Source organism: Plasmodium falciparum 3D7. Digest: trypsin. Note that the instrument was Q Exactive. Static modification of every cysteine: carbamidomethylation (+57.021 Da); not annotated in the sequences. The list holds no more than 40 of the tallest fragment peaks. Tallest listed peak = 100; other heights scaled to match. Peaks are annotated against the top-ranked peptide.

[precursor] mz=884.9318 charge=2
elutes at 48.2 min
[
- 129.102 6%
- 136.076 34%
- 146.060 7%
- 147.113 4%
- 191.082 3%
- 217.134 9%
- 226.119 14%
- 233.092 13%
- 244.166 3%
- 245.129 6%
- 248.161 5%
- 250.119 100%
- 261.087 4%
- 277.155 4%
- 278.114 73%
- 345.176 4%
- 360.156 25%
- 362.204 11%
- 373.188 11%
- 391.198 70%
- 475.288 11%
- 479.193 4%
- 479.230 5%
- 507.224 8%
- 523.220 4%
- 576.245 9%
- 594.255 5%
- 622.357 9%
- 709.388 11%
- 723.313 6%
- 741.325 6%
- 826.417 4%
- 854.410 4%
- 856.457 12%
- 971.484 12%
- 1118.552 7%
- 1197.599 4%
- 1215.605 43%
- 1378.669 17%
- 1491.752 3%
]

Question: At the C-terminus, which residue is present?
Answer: Residue: lysine (K).

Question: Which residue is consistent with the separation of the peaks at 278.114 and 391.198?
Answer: It works out to 113.084, which fits leucine or isoleucine (L/I) (residue mass 113.084).

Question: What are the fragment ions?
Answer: 147.113 (y1) | 248.161 (y2) | 362.204 (y3) | 475.288 (y4) | 622.357 (y5) | 709.388 (y6) | 856.457 (y7) | 971.484 (y8) | 1118.552 (y9) | 1215.605 (y10) | 1378.669 (y11) | 1491.752 (y12) | 278.114 (b2) | 391.198 (b3) | 129.102 (y1-H2O) | 345.176 (y3-NH3) | 1197.599 (y10-H2O) | 261.087 (b2-NH3) | 373.188 (b3-H2O) | 250.119 (a2) | 217.134 (internal PF-CO) | 245.129 (internal PF) | 277.155 (internal YI) | 360.156 (internal PFD) | 507.224 (internal PFDF) | 523.220 (internal YPFD) | 594.255 (internal PFDFS) | 741.325 (internal PFDFSF) | 136.076 (imm(Y))

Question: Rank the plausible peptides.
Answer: NYIYPFDFSFLNTK [almost certain, 99%]

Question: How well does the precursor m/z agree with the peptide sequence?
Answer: The expected m/z is 884.9327, making the error -1.0 ppm.

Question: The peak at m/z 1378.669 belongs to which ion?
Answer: m/z 1378.669 represents y11, namely the last 11 residues (YPFDFSFLNTK), charge 1+.

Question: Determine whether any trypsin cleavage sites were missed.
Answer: Missed sites: 0.